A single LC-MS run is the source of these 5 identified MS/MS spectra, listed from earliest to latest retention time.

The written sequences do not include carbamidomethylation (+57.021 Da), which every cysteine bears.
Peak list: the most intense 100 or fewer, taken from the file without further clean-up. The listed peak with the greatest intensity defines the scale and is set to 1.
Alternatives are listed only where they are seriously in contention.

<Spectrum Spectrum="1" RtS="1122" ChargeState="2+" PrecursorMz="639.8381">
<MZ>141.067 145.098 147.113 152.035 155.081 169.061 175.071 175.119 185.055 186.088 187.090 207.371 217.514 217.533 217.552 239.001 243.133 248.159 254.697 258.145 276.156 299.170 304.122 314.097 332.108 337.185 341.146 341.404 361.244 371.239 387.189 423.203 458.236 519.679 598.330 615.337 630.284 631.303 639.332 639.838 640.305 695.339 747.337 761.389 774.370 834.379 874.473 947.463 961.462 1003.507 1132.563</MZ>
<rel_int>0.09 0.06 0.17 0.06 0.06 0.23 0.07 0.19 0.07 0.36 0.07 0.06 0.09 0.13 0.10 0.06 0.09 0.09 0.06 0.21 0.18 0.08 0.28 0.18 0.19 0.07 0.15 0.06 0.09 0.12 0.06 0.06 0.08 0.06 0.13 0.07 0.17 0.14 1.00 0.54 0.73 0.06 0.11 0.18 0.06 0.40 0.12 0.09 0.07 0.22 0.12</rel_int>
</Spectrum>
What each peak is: 147.113: y1 +K; 276.156: y2 +E; 598.330: b6; 761.389: b7 +Y; 874.473: b8 +L; 1003.507: b9 +E; 1132.563: b10 +E; 258.145: y2-H2O; 387.189: y3-H2O; 639.838: precursor++
Top hit: RAPSSVYLEEK (0.99)
Mods: none
Explained intensity: 24%

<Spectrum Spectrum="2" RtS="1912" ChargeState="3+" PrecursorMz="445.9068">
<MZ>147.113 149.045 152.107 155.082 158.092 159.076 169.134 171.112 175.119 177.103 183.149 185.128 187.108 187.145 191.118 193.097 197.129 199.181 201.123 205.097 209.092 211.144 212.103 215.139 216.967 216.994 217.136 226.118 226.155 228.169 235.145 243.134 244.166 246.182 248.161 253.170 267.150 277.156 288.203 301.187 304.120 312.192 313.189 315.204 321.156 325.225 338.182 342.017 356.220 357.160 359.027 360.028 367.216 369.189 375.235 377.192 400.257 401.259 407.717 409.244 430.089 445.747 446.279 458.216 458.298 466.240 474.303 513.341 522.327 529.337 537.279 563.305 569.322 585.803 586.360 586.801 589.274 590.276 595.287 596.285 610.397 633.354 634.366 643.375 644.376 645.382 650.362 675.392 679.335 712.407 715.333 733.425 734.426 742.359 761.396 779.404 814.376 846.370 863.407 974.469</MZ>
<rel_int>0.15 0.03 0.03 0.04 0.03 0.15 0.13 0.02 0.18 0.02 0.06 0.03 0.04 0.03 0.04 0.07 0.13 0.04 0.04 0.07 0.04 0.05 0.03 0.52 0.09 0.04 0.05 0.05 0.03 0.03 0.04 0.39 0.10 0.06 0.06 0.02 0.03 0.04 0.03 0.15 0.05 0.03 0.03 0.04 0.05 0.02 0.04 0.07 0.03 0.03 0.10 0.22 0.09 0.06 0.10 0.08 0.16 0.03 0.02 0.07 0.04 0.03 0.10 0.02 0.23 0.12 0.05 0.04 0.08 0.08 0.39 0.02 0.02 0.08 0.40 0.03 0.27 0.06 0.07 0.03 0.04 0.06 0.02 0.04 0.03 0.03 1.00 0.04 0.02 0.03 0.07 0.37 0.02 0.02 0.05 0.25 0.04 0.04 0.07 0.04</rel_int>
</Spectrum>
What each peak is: 147.113: y1 +K; 246.182: y2 +V; 409.244: y3 +Y; 522.327: y4 +I; 377.192: b3 +GYR; 589.274: b5 +PD; 814.376: b7 +PQ; 228.169: y2-H2O; 633.354: y5-NH3; 193.097: a2; 590.276: b5 13C
Top hit: GYRPDPQIYVK (0.90)
Mods: none
Explained intensity: 11%
Another precursor seems to contribute: LRNESDMKPVPIVGPK, charge 4, m/z 445.75; its peaks: 244.166: y2; 301.187: y3; 400.257: y4; 513.341: y5; 715.333: b6; 974.469: b8

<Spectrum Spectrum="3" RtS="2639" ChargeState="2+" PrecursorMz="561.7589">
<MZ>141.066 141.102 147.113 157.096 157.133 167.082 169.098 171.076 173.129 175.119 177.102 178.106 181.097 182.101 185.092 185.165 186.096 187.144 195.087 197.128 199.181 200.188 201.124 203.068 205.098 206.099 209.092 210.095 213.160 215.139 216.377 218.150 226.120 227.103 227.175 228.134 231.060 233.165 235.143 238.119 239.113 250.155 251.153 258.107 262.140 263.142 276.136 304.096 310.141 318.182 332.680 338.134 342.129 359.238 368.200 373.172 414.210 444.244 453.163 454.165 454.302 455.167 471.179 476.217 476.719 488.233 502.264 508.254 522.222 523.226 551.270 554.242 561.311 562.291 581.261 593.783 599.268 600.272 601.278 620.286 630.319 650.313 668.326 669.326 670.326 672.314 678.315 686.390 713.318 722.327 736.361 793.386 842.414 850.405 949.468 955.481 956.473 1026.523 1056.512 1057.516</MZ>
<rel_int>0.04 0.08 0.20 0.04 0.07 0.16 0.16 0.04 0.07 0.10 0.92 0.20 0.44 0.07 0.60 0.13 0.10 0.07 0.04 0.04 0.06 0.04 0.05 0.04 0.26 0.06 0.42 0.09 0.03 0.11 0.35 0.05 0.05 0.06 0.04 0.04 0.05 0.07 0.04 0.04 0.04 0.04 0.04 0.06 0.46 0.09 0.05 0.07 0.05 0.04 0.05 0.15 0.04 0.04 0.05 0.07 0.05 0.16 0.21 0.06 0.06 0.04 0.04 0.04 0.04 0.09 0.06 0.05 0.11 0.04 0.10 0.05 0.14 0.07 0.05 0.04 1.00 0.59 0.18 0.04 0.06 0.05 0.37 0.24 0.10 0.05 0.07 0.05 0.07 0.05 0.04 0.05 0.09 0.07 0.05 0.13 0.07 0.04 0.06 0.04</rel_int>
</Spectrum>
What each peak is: 147.113: y1 +K; 218.150: y2 +A; 444.244: y4 +PE; 630.319: y5 +W; 793.386: y6 +Y; 231.060: b2 +DD; 201.124: y2-NH3; 203.068: a2
Top hit: DDVYWPEAK (0.90)
Mods: none
Explained intensity: 5%
Another precursor seems to contribute: RGEAHLAVNDFDLAR, charge 3, m/z 561.96; its peaks: 175.119: y1; 359.238: y3; 414.210: b4; 551.270: b5; 736.361: y6; 850.405: y7; 949.468: y8

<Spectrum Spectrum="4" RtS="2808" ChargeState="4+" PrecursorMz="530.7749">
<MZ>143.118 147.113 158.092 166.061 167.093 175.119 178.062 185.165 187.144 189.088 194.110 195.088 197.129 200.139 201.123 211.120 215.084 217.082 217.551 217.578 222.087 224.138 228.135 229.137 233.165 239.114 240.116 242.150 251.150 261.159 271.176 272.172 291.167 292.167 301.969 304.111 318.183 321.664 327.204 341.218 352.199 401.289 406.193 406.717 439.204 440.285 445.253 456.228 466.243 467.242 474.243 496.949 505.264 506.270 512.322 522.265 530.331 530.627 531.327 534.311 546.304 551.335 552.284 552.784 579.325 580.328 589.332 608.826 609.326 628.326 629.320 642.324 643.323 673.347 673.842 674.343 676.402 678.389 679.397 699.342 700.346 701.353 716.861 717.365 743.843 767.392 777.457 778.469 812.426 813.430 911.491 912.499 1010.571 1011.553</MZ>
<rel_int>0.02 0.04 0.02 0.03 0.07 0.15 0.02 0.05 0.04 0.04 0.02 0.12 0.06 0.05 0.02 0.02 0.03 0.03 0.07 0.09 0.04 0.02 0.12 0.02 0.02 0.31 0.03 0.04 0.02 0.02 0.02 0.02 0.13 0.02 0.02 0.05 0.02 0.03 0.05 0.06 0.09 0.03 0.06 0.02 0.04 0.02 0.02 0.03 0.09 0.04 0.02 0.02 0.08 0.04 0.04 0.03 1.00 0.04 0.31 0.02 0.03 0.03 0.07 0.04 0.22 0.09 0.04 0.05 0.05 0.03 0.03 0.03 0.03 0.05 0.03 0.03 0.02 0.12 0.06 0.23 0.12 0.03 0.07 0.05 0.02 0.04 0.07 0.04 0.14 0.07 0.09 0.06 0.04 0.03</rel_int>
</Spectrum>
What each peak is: 175.119: y1 +R; 546.304: y4 +ENK; 552.284: y9++; 608.826: y10++ +L; 673.347: y11++ +E; 716.861: y12++ +S; 767.392: y13++ +T; 242.150: b2 +QL; 474.243: b4 +MT; 158.092: y1-NH3; 643.323: y5-H2O; 224.138: b2-H2O; 456.228: b4-H2O; 552.784: y9++ 13C; 609.326: y10++ 13C; 717.365: y12++ 13C
Top hit: QLMTLTSELSQARDENKR (0.99)
Mods: none
Explained intensity: 12%

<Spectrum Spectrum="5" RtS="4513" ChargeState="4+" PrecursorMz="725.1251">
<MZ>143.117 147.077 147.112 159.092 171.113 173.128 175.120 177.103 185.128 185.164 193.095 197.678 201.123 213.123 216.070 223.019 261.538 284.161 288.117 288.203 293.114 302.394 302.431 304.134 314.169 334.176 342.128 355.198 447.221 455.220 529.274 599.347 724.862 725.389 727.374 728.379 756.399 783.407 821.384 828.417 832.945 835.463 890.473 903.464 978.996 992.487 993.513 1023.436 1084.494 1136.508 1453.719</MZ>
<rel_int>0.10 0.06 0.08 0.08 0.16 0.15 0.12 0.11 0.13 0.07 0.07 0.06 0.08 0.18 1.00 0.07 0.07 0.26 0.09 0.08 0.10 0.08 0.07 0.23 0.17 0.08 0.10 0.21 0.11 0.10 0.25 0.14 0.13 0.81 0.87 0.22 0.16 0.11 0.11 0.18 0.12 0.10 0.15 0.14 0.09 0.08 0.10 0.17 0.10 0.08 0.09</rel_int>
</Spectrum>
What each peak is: 175.120: y1 +R; 529.274: y4 +PEQ; 727.374: y6 +PT; 828.417: y7 +T; 447.221: b12+++; 783.407: b14++ +LI; 832.945: b15++ +V; 978.996: b17++ +YE; 342.128: internal-PED; 355.198: internal-KPE; 728.379: y6 13C
Top hit: KKPEDLPSDDDVLIVYELTPTPEQR (0.90)
Mods: none
Explained intensity: 28%

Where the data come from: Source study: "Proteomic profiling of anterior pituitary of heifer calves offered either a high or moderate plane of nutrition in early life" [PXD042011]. The biological source of the sample is Bos taurus. Sample conditions: material: anterior pituitary; treatment: high plane of nutrition; time: 21 weeks of age. Cleavage enzyme: trypsin. For these measurements the instrument was Q Exactive HF and fragmentation was done by HCD.